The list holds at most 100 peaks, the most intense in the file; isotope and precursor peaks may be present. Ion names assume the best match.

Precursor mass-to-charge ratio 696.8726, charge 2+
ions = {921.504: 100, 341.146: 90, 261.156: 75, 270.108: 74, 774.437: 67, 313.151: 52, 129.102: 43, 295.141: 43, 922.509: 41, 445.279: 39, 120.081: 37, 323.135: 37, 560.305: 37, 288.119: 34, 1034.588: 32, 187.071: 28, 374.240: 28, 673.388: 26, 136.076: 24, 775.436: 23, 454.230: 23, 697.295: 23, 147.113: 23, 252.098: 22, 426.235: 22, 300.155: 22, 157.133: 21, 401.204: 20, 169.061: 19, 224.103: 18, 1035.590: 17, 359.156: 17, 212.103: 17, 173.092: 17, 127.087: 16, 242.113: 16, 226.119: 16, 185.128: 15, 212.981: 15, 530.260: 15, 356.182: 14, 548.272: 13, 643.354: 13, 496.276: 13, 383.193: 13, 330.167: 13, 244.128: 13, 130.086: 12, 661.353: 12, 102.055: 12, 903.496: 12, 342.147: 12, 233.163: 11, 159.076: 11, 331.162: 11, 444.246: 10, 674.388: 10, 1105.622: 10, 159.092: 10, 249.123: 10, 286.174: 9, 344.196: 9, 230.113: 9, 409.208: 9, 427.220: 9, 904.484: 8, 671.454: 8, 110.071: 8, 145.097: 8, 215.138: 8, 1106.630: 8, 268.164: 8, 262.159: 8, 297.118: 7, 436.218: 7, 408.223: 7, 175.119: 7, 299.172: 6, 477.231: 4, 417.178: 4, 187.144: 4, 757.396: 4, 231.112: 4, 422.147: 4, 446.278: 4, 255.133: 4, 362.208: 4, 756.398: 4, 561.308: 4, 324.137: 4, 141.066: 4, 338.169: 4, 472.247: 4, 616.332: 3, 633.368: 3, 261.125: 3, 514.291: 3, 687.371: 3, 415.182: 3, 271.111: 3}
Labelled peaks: a1 (102.055); F immonium (120.081); y1-H2O (129.102); y1-NH3 (130.086); internal TA-CO (145.097); y1 (147.113); internal AL-CO (157.133); a2 (159.076); b2-H2O (169.061); internal TA (173.092); internal AL (185.128); b2 (187.071); internal TL-CO (187.144); internal GTA-H2O (212.103); internal TL (215.138); internal GTA (230.113); internal FT-H2O (231.112); y2-NH3 (244.128); internal FT (249.123); y2 (261.156); y2 isotope (262.159); internal TAL-H2O (268.164); b3-H2O (270.108); b3-H2O isotope (271.111); internal TAL (286.174); b3 (288.119); internal ALN (299.172); internal LDA (300.155); internal TLD (330.167); a4 (331.162); b4-H2O (341.146); b4-H2O isotope (342.147); internal LFT-H2O (344.196); b4 (359.156); internal LFT (362.208); y3 (374.240); internal TLDA (401.204); y4 (445.279); b5-H2O (454.230); internal FTLD (477.231); y5 (560.305); y5 isotope (561.308); y6 (673.388); y6 isotope (674.388); y7 (774.437); y7 isotope (775.436); y8-H2O (903.496); y8-NH3 (904.484); y8 (921.504); y8 isotope (922.509); y9 (1034.588); y9 isotope (1035.590); y10 (1105.622); y10 isotope (1106.630)
Peptide matches: {"EGTALFTLDALNK": 0.99}
PTMs: none; Elemental formula: C62H101N15O21; Calculated mass: 1391.7296 Da; Precursor mass error: +0.7 ppm; Bond coverage: 11 of 12; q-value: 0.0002; Source protein: Chitin-binding type-2 domain-containing protein (DPMN_064731, A0A9D4CE42); Residues: 49-61; Taxon: Dreissena polymorpha; Precursor neutral mass: 1391.731 Da

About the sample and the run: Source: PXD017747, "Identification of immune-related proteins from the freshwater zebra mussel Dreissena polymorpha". This sample is of Dreissena polymorpha origin. The sample was digested using trypsin. The data come from Q Exactive HF.